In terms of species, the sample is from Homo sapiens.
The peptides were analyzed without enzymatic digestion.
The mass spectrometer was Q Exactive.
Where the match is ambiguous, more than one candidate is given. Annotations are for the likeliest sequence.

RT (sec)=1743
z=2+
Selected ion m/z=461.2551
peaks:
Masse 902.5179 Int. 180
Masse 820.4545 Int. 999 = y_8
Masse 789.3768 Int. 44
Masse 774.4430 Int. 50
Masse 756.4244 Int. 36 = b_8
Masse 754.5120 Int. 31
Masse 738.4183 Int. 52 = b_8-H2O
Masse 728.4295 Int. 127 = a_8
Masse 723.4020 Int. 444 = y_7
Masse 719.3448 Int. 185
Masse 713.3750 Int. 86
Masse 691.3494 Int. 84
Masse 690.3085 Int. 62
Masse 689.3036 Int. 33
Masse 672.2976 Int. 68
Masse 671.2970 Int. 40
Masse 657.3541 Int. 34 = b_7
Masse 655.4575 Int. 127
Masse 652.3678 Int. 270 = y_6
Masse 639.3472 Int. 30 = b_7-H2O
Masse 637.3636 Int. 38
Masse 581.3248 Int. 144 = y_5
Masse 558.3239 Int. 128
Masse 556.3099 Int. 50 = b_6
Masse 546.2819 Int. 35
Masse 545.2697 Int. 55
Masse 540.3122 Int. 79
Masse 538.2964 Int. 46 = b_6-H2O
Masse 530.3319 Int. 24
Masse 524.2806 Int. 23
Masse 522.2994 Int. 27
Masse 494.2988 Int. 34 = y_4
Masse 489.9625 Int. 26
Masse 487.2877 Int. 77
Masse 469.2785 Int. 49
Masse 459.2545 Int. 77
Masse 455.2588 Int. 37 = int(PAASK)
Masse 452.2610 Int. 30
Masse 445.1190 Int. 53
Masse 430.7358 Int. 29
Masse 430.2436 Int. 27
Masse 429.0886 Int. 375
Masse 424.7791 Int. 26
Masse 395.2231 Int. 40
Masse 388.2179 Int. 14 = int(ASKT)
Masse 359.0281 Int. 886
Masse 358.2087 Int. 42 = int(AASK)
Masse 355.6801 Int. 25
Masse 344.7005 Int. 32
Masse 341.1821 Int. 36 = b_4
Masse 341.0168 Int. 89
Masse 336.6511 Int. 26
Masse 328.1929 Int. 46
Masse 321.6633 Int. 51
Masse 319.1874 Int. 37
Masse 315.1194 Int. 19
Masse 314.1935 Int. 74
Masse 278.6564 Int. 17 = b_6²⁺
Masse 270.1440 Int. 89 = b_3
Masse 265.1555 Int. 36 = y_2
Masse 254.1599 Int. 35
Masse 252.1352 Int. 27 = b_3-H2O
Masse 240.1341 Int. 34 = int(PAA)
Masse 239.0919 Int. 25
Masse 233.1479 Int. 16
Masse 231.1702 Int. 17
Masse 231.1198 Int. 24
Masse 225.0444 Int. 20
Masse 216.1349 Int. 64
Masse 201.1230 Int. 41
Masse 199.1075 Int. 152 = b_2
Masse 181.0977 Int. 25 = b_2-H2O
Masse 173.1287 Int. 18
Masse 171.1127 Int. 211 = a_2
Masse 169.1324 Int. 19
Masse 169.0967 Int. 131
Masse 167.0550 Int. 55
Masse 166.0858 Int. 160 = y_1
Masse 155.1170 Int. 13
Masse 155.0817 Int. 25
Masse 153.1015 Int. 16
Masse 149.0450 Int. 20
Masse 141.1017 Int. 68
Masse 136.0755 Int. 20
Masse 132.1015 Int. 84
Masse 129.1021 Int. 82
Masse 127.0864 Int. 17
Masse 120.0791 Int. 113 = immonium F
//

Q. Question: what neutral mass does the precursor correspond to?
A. 920.496 Da = 2 × (m/z − 1.00728).

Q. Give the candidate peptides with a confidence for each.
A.
1. TPAASKTVF | 99%